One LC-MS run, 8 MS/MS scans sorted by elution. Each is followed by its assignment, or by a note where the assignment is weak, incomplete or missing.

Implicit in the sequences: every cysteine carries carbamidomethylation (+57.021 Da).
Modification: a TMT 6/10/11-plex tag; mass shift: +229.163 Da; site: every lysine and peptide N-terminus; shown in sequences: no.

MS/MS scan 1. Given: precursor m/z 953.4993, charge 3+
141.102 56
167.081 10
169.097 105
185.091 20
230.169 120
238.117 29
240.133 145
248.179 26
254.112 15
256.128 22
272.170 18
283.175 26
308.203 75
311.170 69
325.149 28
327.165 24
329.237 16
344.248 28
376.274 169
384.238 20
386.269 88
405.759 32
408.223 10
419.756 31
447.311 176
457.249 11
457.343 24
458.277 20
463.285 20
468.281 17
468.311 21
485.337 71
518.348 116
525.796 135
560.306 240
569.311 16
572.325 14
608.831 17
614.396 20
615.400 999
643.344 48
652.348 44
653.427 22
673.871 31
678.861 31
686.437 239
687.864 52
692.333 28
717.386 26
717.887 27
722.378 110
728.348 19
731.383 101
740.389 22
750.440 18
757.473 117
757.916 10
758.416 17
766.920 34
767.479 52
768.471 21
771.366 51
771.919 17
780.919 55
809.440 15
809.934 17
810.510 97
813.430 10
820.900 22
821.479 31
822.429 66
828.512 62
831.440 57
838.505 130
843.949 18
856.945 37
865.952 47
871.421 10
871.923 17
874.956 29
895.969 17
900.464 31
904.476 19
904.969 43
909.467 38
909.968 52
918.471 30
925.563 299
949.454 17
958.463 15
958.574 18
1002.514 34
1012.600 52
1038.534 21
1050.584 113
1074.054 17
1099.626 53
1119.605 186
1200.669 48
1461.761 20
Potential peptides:
1. RVPANAPDS(ph)PSASVTSSPAAAPAAK (98%)
Chemical formula: C114[13C]8H203N32[15N]2O42P; Species: Chlamydomonas reinhardtii; Observed mass: 2857.476 Da
Peak identities:
  141.10 int(PA-CO)
  167.08 int(PS-H2O)
  169.10 int(PA)
  185.09 int(PS)
  230.17 intact tag
  238.12 int(PSA-H2O)
  240.13 int(PAA)
  256.13 int(PSA)
  308.20 y4++
  311.17 int(PAAA)
  327.17 int(SPAA)
  376.27 y1
  384.24 b5++
  386.27 b1
  408.22 int(PAAAP)
  419.76 b6++
  447.31 y2
  457.34 a2
  463.29 y8++
  468.28 b7++
  468.31 b2-NH3
  485.34 b2
  518.35 y3
  525.80 b8++
  560.31 b9-H3PO4++
  608.83 b10-H3PO4++
  615.40 y4
  652.35 b11-H3PO4++
  653.43 b4
  686.44 y5
  687.86 b12-H3PO4++
  692.33 b11-H2O++
  728.35 b12-NH3++
  731.38 b13-H3PO4++
  750.44 b5-NH3
  757.47 y6
  771.37 b13-H2O++
  780.92 b14-H3PO4++
  810.51 a6
  820.90 b14-H2O++
  821.48 b6-NH3
  828.51 y7
  831.44 b15-H3PO4++
  838.51 b6
  871.42 b15-H2O++
  871.92 b15-NH3++
  874.96 b16-H3PO4++
  918.47 b17-H3PO4++
  925.56 y8
  958.46 b17-H2O++
  1002.51 b19-H3PO4++
  1012.60 y9
  1050.58 b8
  1099.63 y10
  1119.61 b9-H3PO4
  1200.67 y11
  1461.76 b13-H3PO4

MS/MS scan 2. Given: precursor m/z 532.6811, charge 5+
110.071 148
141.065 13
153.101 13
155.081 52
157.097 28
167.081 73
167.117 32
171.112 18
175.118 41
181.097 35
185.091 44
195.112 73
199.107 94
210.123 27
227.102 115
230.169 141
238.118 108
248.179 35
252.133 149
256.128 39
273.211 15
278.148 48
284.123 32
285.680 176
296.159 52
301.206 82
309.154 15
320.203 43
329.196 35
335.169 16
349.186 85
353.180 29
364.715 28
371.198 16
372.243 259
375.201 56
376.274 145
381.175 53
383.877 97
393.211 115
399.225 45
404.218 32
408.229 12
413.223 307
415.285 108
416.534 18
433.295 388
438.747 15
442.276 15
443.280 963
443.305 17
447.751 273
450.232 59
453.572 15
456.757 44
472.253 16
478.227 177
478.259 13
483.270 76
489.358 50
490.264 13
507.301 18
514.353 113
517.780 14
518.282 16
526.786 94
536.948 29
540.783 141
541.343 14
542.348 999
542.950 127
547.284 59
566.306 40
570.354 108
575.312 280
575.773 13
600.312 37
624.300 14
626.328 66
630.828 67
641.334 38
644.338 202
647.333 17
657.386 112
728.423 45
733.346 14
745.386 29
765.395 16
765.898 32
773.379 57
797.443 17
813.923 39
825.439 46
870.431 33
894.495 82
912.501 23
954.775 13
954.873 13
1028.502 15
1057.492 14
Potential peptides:
1. AAAVPPPTPPGPEPSAPS(ph)ASHGK with an M+1 precursor (90%)
2. AAAVPPPTPPGPEPS(ph)APSASHGK with an M+1 precursor (5%)
Positional isomers that this scan does not fully resolve.
Chemical formula: C110[13C]8H187N28[15N]2O37P; Species: Chlamydomonas reinhardtii; Observed mass: 2658.369 Da (M+1 peak)
Peak identities (best match):
  110.07 imm H
  155.08 int(PG)
  157.10 int(PS-CO)
  167.08 int(PS-H2O)
  167.12 int(PP-CO)
  171.11 int(AV)
  181.10 int(PT-H2O)
  185.09 int(PS)
  195.11 int(PP)
  199.11 int(PT)
  227.10 int(PE)
  230.17 intact tag
  238.12 int(PSA-H2O)
  252.13 int(PPG)
  256.13 int(PSA)
  273.21 a1
  278.15 int(PPT-H2O)
  284.12 int(GPE)
  285.68 y3++
  296.16 int(PPT)
  301.21 b1
  329.20 y4++
  349.19 int(PPGP)
  353.18 int(TPPG)
  364.72 y5++
  372.24 b2
  376.27 y1
  381.18 int(PGPE)
  393.21 int(PPPT)
  399.23 y6-H3PO4++
  415.29 a3
  416.53 y10+++
  433.30 y2
  443.28 b3
  447.75 y7-H3PO4++
  450.23 int(PTPPG)
  478.23 int(PPGPE)
  483.27 y8-H3PO4++
  490.26 int(PPPTP)
  514.35 a4
  526.79 y9-H3PO4++
  542.35 b4
  547.28 int(PPTPPG)
  570.35 y3
  575.31 y10-H3PO4++
  575.77 y9++
  624.30 y10++
  657.39 y4
  728.42 y5
  765.40 y14-H3PO4++
  765.90 y14-H3PO4++ isotope
  797.44 y6-H3PO4
  813.92 y15-H3PO4++
  894.50 y7-H3PO4

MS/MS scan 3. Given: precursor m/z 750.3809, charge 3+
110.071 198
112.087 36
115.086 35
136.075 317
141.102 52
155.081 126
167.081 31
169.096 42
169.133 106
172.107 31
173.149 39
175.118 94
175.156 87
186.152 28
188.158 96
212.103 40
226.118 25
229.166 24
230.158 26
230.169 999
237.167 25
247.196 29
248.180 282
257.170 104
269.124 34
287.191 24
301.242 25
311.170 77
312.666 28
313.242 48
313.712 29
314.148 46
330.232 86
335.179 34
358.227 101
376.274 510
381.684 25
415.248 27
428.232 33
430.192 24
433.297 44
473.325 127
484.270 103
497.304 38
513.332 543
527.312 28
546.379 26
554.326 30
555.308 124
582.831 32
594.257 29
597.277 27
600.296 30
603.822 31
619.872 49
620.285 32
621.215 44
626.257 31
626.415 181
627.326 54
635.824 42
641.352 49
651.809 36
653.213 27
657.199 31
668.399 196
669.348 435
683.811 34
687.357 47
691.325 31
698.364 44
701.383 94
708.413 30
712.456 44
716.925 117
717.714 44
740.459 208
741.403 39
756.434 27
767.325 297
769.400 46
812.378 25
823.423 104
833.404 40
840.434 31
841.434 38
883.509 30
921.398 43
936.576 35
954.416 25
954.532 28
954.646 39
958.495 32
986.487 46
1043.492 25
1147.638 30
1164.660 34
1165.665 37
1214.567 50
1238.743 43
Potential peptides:
1. QGS(ph)ANPGYGGGGPVNLHK with an M+1 precursor (99%)
Chemical formula: C89[13C]8H153N26[15N]2O31P; Species: Chlamydomonas reinhardtii; Observed mass: 2248.121 Da (M+1 peak)
Peak identities:
  110.07 imm H
  136.08 imm Y
  155.08 int(PG)
  212.10 int(NP)
  230.17 intact tag
  257.17 y2++
  269.12 int(NPG)
  311.17 int(PVN)
  313.71 y3++
  330.23 a1
  358.23 b1
  376.27 y1
  415.25 b2
  484.27 b3-H3PO4
  497.30 y7++
  513.33 y2
  554.33 y9++
  555.31 b4-H3PO4
  582.83 y10++
  626.42 y3
  669.35 b5-H3PO4
  740.46 y4
  741.40 y13++
  767.33 b5
  823.42 b7-H3PO4
  921.40 b7
  936.58 y6
  986.49 b8-H3PO4
  1147.64 y10-NH3
  1164.66 y10
  1165.67 y10 isotope
  1214.57 b12-H3PO4

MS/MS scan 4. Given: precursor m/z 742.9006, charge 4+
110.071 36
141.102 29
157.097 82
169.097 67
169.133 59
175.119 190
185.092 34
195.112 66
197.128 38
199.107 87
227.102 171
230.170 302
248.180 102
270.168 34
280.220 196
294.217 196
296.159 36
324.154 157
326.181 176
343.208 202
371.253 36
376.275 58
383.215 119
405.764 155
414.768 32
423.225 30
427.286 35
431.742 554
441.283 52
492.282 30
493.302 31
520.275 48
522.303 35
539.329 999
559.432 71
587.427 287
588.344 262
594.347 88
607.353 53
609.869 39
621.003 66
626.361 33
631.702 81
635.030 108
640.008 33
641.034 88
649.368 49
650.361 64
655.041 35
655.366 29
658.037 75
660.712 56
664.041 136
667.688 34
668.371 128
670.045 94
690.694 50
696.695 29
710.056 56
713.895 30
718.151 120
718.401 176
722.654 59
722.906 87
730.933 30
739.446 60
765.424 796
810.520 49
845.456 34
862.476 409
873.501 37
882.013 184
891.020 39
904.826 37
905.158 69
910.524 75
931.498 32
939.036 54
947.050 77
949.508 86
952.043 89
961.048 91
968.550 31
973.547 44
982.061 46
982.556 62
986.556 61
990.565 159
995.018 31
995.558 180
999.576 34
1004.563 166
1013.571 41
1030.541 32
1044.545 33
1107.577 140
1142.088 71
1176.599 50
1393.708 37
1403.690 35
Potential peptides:
1. KPGS(ph)APTRLEGLDGTSPPEPVPAR with an M+1 precursor (99%)
Chemical formula: C121[13C]8H214N33[15N]2O42P; Species: Chlamydomonas reinhardtii; Observed mass: 2967.573 Da (M+1 peak)
Peak identities:
  141.10 int(AP-CO)
  157.10 int(SP-CO)
  169.10 int(AP)
  169.13 int(PV-CO)
  175.12 y1
  185.09 int(SP)
  195.11 int(PP)
  197.13 int(PV)
  199.11 int(PT)
  227.10 int(PE)
  230.17 intact tag
  270.17 y5++
  294.22 b1++
  324.15 int(PPE)
  326.18 y3-NH3
  343.21 y3
  371.25 b3++
  383.22 y7++
  405.76 b4-H3PO4++
  423.23 y8-NH3++
  431.74 y8++
  441.28 b5-H3PO4++
  520.28 int(PPEPV)
  522.30 y5-NH3
  539.33 y5
  559.43 a1
  587.43 b1
  621.00 b13+++
  640.01 b14+++
  650.36 y6-H2O
  668.37 y6
  718.15 p-H3PO4++++
  718.40 p-H3PO4++++ isotope
  739.45 b10-H3PO4++
  765.42 y7
  810.52 b4-H3PO4
  845.46 y8-NH3
  862.48 y8
  882.01 b13-H3PO4++
  910.52 b14-H3PO4++
  931.50 y9-H2O
  949.51 y9
  961.05 b15-H3PO4++
  995.02 y19++
  1004.56 b16-H3PO4++
  1030.54 y20++
  1044.55 b16-H2O++
  1107.58 y11
  1142.09 b18-NH3++

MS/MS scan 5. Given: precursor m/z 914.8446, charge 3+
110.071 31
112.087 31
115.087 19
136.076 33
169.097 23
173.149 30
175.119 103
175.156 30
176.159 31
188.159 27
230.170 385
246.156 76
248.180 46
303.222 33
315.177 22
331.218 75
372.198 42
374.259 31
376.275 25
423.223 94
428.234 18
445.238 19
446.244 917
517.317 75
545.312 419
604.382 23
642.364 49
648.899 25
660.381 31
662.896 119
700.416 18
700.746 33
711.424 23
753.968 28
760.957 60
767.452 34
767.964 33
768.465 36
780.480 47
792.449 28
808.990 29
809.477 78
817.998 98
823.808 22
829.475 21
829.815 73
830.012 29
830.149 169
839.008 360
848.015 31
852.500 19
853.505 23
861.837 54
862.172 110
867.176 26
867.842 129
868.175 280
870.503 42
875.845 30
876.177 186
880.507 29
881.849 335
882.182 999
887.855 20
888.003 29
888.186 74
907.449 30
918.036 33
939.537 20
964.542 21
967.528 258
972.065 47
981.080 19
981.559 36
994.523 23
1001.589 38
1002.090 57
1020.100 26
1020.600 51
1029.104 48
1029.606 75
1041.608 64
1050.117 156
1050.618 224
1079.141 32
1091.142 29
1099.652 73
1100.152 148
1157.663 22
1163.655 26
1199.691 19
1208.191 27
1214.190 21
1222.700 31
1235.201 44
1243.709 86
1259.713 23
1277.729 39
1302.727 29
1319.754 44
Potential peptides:
1. TDVPPLDKPLQTAPALRGS(ph)AR with an M+1 precursor (99%)
Chemical formula: C112[13C]8H204N31[15N]2O37P; Species: Chlamydomonas reinhardtii; Observed mass: 2741.512 Da (M+1 peak)
Peak identities:
  112.09 imm R-NH3
  169.10 int(AP)
  175.12 y1
  230.17 intact tag
  246.16 y2
  303.22 a1
  315.18 y3-H3PO4
  331.22 b1
  372.20 y4-H3PO4
  423.22 int(PPLD)
  428.23 b2-H2O
  446.24 b2
  517.32 a3
  545.31 b3
  642.36 b4
  660.38 y13-H3PO4++
  662.90 b8++
  711.42 b9++
  767.96 b10++
  768.47 b10++ isotope
  780.48 int(PPLDK)
  809.48 y8-H3PO4
  839.01 y14-H3PO4++
  852.50 b6
  853.51 b6 isotope
  880.51 y9-H3PO4
  881.85 p-H3PO4+++
  882.18 p-H3PO4+++ isotope
  888.00 y14++
  907.45 y8
  918.04 b13++
  939.54 a7
  967.53 b7
  981.56 y10-H3PO4
  1001.59 y17-H3PO4++
  1002.09 b15++
  1050.12 b16-NH3++
  1050.62 b16-NH3++ isotope
  1099.65 y19-H3PO4++
  1100.15 y19-H3PO4++ isotope
  1199.69 b19-H3PO4++
  1222.70 y12-H3PO4
  1319.75 y13-H3PO4

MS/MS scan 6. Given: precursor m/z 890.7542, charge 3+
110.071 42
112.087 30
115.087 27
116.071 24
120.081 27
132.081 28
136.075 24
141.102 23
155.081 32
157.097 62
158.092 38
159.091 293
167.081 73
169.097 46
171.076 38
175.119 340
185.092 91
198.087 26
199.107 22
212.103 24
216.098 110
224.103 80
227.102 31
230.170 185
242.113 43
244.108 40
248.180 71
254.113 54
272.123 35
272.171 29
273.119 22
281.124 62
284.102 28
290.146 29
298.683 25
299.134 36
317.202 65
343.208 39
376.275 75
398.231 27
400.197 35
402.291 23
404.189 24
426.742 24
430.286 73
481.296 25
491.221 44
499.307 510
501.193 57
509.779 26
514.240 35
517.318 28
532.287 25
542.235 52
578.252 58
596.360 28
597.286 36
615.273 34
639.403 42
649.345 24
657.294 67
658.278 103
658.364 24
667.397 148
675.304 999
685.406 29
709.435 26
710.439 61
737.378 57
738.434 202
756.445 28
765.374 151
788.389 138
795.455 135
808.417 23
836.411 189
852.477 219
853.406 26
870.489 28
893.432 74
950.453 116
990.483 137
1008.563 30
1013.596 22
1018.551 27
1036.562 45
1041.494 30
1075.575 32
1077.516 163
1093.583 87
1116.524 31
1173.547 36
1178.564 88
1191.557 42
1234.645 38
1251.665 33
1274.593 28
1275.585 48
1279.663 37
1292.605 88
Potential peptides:
1. SLS(ph)PAAGGPSGWNTSTTLPSSNDR with an M+1 precursor (99%)
Chemical formula: C106[13C]4H175N31[15N]O43P; Species: Chlamydomonas reinhardtii; Observed mass: 2669.241 Da (M+1 peak)
Peak identities:
  112.09 imm R-NH3
  141.10 int(PA-CO)
  155.08 int(GP)
  157.10 int(PS-CO)
  158.09 y1-NH3
  159.09 imm W
  167.08 int(PS-H2O)
  169.10 int(PA)
  175.12 y1
  185.09 int(PS)
  198.09 int(NT-H2O)
  212.10 int(GGP)
  216.10 int(NT)
  224.10 int(GPS-H2O)
  230.17 intact tag
  242.11 int(GPS)
  244.11 int(GW)
  254.11 int(PSS-H2O)
  272.12 int(PSS)
  273.12 y2-NH3
  290.15 y2
  299.13 int(GGPS)
  317.20 b1
  402.29 a2
  404.19 y3
  430.29 b2
  491.22 y4
  499.31 b3-H3PO4
  501.19 int(PSSND)
  542.24 int(PSGWN)
  578.25 y5
  596.36 b4-H3PO4
  597.29 b3
  657.29 y6-H2O
  658.28 y6-NH3
  667.40 b5-H3PO4
  675.30 y6
  737.38 a5
  738.43 b6-H3PO4
  765.37 b5
  788.39 y7
  795.46 b7-H3PO4
  808.42 a6
  836.41 b6
  852.48 b8-H3PO4
  893.43 b7
  950.45 b8
  990.48 y9
  1036.56 b10-H3PO4
  1077.52 y10
  1093.58 b11-H3PO4
  1116.52 b10-H2O
  1173.55 b11-H2O
  1178.56 y11
  1191.56 b11
  1274.59 y12-H2O
  1275.59 y12-NH3
  1279.66 b12-H3PO4
  1292.61 y12

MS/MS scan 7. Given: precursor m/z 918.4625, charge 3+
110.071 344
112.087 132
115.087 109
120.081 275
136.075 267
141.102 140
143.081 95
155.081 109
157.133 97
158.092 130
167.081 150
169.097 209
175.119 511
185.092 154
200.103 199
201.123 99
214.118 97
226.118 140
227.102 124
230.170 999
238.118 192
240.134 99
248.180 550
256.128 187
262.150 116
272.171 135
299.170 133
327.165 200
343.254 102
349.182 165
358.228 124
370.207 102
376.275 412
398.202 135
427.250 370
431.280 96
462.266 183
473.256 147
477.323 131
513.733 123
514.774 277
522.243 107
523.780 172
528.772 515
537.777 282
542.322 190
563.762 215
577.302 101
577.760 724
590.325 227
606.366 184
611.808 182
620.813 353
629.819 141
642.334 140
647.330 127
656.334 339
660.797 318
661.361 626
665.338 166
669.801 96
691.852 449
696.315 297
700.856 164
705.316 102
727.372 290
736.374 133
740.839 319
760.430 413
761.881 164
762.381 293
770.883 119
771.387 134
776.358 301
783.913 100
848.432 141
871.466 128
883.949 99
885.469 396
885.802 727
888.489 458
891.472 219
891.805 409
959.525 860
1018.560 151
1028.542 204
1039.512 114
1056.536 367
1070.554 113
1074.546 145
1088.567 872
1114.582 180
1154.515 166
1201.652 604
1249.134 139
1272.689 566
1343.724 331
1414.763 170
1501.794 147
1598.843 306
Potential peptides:
1. S(ph)RSQSGGGQPSAAALEAQVAQLSSR with an M+1 precursor (45%)
2. SRS(ph)QSGGGQPSAAALEAQVAQLSSR with an M+1 precursor (30%)
3. SRSQS(ph)GGGQPSAAALEAQVAQLSSR with an M+1 precursor (25%)
Positional isomers that this scan does not fully resolve.
Species: Chlamydomonas reinhardtii; Observed mass: 2752.366 Da (M+1 peak)
Peak identities (best match):
  112.09 imm R-NH3
  115.09 int(AA-CO)
  143.08 int(AA)
  158.09 y1-NH3
  167.08 int(PS-H2O)
  175.12 y1
  185.09 int(PS)
  200.10 int(AQ)
  201.12 int(LS)
  214.12 int(AAA)
  226.12 int(QP)
  230.17 intact tag
  238.12 int(PSA-H2O)
  256.13 int(PSA)
  262.15 y2
  299.17 int(AQV)
  327.17 int(PSAA)
  349.18 y3
  370.21 int(AQVA)
  398.20 int(PSAAA)
  462.27 y4
  513.73 b8++
  528.77 b9-H3PO4++
  542.32 b3-H3PO4
  577.30 b10-H3PO4++
  577.76 b9++
  590.33 y5
  620.81 b11-H3PO4++
  656.33 b12-H3PO4++
  660.80 b11-H2O++
  661.36 y6
  669.80 b11++
  691.85 b13-H3PO4++
  696.32 b12-H2O++
  705.32 b12++
  727.37 b14-H3PO4++
  740.84 b13++
  760.43 y7
  776.36 b14++
  783.91 b15-H3PO4++
  848.43 b16-H3PO4++
  883.95 b17-H3PO4++
  885.47 p-H3PO4+++
  885.80 p-H3PO4+++ isotope
  888.49 y8
  959.53 y9
  1056.54 b9-H3PO4
  1070.55 y10-H2O
  1088.57 y10
  1154.52 b9
  1201.65 y11
  1272.69 y12
  1343.72 y13
  1414.76 y14
  1501.79 y15
  1598.84 y16

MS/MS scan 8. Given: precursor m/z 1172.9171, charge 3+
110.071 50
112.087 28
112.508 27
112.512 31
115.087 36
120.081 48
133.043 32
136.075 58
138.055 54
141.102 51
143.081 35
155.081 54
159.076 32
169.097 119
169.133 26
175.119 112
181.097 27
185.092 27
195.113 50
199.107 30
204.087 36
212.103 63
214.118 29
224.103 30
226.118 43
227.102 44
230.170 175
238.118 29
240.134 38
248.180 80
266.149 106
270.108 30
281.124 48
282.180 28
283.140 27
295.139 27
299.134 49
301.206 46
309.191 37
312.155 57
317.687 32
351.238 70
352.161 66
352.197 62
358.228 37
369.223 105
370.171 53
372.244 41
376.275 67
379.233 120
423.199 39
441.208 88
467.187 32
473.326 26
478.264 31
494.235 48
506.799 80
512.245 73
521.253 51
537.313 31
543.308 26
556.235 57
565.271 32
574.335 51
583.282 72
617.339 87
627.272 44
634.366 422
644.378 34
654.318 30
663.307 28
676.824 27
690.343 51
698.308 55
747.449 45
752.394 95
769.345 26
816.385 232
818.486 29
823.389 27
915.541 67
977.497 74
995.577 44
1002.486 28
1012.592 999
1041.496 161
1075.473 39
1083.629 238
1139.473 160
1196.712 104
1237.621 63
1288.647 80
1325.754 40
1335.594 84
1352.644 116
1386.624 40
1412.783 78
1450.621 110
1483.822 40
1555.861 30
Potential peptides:
1. AAGGGM(ox)GS(ph)PQPVDPGGSAAAAASELAPPALPPAPPR with an M+1 precursor (99%)
Chemical formula: C146[13C]4H241N41[15N]O51PS; Observed mass: 3515.729 Da (M+1 peak)
Peak identities:
  112.09 imm R-NH3
  115.09 int(AA-CO)
  141.10 int(AP-CO)
  143.08 int(AA)
  155.08 int(PG)
  159.08 int(SA)
  169.10 int(AP)
  175.12 y1
  195.11 int(PP)
  212.10 int(PGG)
  214.12 int(AAA)
  226.12 int(PQ)
  230.17 intact tag
  266.15 int(APP)
  270.11 int(DPG)
  282.18 int(LAP)
  299.13 int(PGGS)
  301.21 b1
  312.16 int(PVD)
  317.69 y6++
  352.20 y3-NH3
  369.22 y3
  370.17 int(PGGSA)
  372.24 b2
  379.23 int(LAPP)
  441.21 int(PGGSAA)
  506.80 y10++
  537.31 y5
  543.31 b5
  617.34 y6-NH3
  634.37 y6
  690.34 b6
  747.45 y7
  816.39 b8-H3PO4
  818.49 y8
  915.54 y9
  1012.59 y10
  1041.50 b10-H3PO4
  1075.47 b10-CH4SO
  1083.63 y11
  1139.47 b10
  1196.71 y12
  1237.62 b12-H3PO4
  1325.75 y13
  1335.59 b12
  1352.64 b13-H3PO4
  1386.62 b13-CH4SO
  1412.78 y14
  1450.62 b13
  1483.82 y15

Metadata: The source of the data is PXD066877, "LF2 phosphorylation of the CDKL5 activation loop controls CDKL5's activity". Material from Chlamydomonas reinhardtii was analysed. Sample conditions: method: TMT 6-plex, Q Exactive Plus. Protease: trypsin. Dissociation method: HCD.